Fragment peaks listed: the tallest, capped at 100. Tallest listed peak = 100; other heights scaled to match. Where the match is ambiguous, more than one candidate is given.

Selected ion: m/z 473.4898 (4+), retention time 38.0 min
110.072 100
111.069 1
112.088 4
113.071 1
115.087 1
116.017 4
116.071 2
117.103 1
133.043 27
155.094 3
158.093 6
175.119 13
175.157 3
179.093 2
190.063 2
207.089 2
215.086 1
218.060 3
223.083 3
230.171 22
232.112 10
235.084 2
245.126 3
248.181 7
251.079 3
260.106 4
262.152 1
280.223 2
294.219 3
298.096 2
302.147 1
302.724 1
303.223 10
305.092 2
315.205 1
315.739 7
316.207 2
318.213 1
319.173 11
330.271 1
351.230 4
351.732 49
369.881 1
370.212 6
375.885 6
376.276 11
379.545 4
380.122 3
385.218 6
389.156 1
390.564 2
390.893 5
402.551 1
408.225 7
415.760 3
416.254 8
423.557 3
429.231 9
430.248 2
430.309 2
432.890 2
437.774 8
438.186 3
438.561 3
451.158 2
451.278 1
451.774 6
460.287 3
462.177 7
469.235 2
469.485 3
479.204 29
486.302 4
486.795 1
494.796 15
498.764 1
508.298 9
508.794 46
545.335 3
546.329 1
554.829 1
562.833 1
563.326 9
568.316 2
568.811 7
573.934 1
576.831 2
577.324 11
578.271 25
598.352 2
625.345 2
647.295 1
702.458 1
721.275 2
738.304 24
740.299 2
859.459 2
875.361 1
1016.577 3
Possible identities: {"(+229.16)-K(+229.16)N(+0.98)EANHC(+57.02)VC(+57.02)GSR": "99%"}
Theoretical neutral mass: 1889.9242 Da
Mass error: +3.1 ppm
Intensity explained: 68%
Cleavages seen: 11 of 11
From protein: Pregnancy zone protein-like (PZP, A0ABI7YCX2)
Species: Felis catus
Observed mass: 1889.930 Da
Ion assignments:
ion	m/z
immonium H	110.07
b2^2	351.73
b5^2	508.79
y4	479.20
immonium C(cam)	133.04
y5	578.27
y6	738.30
tag ion	230.17
y1	175.12
b6^2	577.32
y3	319.17
internal-C(+57.02)V-CO	232.11
b3^2	416.25
y4-NH3	462.18
b6-NH3^2	568.81
b4^2	451.77
y1-NH3	158.09
b6^3	385.22
internal-C(+57.02)V	260.11
immonium R-NH3	112.09
y7^2	438.19
b5	1016.58
internal-C(+57.02)G	218.06
precursor-NH3^4 isotope	469.49
y2-NH3	245.13
b7^3	438.56
b1^2	294.22
internal-C(+57.02)GS	305.09
b6-H2O^2	568.32
precursor-NH3^4	469.24
y6-NH3	721.28
internal-HC(+57.02)	298.10
b2	702.46
y2	262.15
y7	875.36
y3-NH3	302.15

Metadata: The sample analysed here came from Felis catus. The sample: material: serum. The proteins underwent trypsin digestion. The instrument in this experiment was Q Exactive.